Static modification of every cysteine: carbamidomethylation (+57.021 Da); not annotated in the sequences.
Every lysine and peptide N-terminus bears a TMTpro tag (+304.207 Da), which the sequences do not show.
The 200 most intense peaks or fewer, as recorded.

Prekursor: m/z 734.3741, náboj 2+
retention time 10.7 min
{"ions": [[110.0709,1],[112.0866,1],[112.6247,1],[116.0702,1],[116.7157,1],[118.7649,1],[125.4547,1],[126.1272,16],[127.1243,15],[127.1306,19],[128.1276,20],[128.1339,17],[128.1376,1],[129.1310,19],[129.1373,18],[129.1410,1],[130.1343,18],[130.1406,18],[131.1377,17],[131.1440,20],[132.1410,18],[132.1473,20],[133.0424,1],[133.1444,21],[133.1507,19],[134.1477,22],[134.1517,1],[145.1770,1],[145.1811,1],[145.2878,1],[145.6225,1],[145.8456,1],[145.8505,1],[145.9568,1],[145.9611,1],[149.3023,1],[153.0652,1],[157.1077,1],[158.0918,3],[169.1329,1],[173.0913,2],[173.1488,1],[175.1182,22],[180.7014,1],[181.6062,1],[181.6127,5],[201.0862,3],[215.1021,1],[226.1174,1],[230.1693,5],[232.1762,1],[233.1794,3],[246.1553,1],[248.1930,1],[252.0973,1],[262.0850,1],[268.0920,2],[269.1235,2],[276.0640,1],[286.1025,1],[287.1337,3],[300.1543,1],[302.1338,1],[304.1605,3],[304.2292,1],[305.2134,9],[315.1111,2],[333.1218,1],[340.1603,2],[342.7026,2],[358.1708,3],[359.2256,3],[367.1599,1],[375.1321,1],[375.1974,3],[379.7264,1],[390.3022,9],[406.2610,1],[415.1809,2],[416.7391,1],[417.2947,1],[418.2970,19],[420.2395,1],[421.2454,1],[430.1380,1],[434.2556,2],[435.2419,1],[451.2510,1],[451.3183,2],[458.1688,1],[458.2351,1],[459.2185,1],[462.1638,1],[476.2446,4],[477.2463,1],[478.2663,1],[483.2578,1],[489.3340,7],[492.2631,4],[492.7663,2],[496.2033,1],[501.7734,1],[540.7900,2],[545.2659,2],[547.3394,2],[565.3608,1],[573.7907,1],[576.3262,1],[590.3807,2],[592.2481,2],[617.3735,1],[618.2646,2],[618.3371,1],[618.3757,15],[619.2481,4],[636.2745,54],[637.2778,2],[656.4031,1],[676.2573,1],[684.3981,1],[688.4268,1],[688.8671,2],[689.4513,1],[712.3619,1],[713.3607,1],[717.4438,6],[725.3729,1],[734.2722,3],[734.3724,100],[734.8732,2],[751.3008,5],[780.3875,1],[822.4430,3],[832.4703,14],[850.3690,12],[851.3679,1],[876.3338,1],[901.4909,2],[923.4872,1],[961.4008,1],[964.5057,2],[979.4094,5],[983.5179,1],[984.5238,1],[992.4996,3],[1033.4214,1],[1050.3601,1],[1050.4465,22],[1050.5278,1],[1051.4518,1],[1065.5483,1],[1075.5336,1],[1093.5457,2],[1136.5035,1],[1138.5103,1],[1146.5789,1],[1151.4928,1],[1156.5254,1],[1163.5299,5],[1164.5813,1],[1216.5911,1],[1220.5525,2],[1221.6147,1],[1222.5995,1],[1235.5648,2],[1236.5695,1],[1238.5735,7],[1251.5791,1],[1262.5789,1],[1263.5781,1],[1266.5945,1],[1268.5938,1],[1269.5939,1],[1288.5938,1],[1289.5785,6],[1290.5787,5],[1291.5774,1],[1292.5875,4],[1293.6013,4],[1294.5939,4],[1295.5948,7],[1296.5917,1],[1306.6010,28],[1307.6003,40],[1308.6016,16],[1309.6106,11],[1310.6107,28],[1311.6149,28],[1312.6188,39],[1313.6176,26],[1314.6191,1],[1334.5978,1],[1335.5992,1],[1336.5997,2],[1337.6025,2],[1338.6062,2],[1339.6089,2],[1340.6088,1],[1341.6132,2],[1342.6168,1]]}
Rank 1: IAEVDCTAER (confidence 99%)
Modifications: only the fixed ones
Molecular formula: C54[13C]7H103N15[15N]2O22S
Monoisotopic mass: 1466.7360 Da
Error: -1.6 ppm
Matched intensity: 63%
Protein match: Thioredoxin domain-containing protein 5 (TXNDC5, Q8NBS9)
Position in protein: 376-385
Organism: Homo sapiens
Precursor neutral mass: 1466.734 Da
Marked peaks: 734.3724 (precursor++), 636.2745 (y5), 1050.4465 (y9), 175.1182 (y1), 134.1477 (reporter), 133.1444 (reporter), 132.1473 (reporter), 128.1276 (reporter), 131.1440 (reporter), 129.1310 (reporter), 133.1507 (reporter), 418.2970 (b1), 127.1306 (reporter), 130.1406 (reporter), 130.1343 (reporter), 129.1373 (reporter), 132.1410 (reporter), 128.1339 (reporter), 131.1377 (reporter), 126.1272 (reporter), 127.1243 (reporter), 618.3757 (b3), 832.4703 (b5), 850.3690 (y7), 390.3022 (a1), 305.2134 (cleaved tag), 489.3340 (b2), 717.4438 (b4), 751.3008 (y6), 979.4094 (y8), 476.2446 (y4), 619.2481 (y5-NH3), 375.1974 (y3), 201.0862 (int AE), 304.1605 (y2), 992.4996 (b6), 287.1337 (y2-NH3), 358.1708 (y3-NH3), 158.0918 (y1-NH3), 734.8732 (precursor++ 13C), 590.3807 (a3), 315.1111 (int CTA-H2O), 964.5057 (a6), 415.1809 (int AEVD), 1093.5457 (b7), 173.0913 (int TA), 618.2646 (y5-H2O), 637.2778 (y5 13C), 1164.5813 (b8), 725.3729 (precursor-H2O++), 215.1021 (int VD), 1051.4518 (y9 13C), 262.0850 (int CT), 459.2185 (y4-NH3), 133.0424 (imm(C(cam))), 157.1077 (y1-H2O), 300.1543 (int AEV), 1075.5336 (b7-H2O), 333.1218 (int CTA), 276.0640 (int DC), 462.1638 (int CTAE), 1033.4214 (y9-NH3), 1065.5483 (a7), 458.2351 (y4-H2O), 112.0866 (imm(R-NH3)), 1146.5789 (b8-H2O), 961.4008 (y8-H2O), 129.1410 (reporter), 689.4513 (a4), 477.2463 (y4 13C), 134.1517 (reporter), 851.3679 (y7 13C), 375.1321 (int VDC), 128.1376 (reporter), 302.1338 (int TAE)

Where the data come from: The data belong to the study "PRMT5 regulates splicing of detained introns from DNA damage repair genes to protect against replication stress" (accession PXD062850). Species: Homo sapiens. Sample conditions: material: Merkel cell carcinoma cells. Proteolysis: trypsin. Spectra from Orbitrap Eclipse, fragmentation method HCD.